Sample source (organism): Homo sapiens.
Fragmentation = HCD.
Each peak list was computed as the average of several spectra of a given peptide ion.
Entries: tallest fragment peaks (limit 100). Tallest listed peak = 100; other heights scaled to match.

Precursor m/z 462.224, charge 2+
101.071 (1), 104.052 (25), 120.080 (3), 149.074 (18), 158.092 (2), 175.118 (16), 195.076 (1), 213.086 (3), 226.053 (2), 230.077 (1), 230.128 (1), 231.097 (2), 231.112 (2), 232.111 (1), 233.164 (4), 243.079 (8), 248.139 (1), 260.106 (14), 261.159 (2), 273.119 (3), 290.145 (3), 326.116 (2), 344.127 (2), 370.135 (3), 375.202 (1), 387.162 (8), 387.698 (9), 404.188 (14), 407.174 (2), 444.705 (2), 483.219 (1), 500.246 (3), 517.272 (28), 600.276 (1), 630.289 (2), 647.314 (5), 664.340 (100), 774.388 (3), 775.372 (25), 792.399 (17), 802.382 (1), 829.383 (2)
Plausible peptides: {"MQFLNDR": 0.99}
Modifications: none
Explained intensity: 87%
Order not fixed by the main ion series: none
Peak labels:
ion	m/z
y1	175.118
y2	290.145
y3	404.188
y4	517.272
y5	664.340
y6	792.399
b2	260.106
b3	407.174
y1-NH3	158.092
y2-NH3	273.119
y3-NH3	387.162
y4-NH3	500.246
y5-NH3	647.314
y6-H2O	774.388
y6-NH3	775.372
y6-H2O²⁺	387.698
b2-NH3	243.079
a2	232.111
int(ND)	230.077
int(FL-CO)	233.164
int(FL)	261.159
int(FLN)	375.202
immonium Q	101.071
immonium M	104.052
immonium F	120.080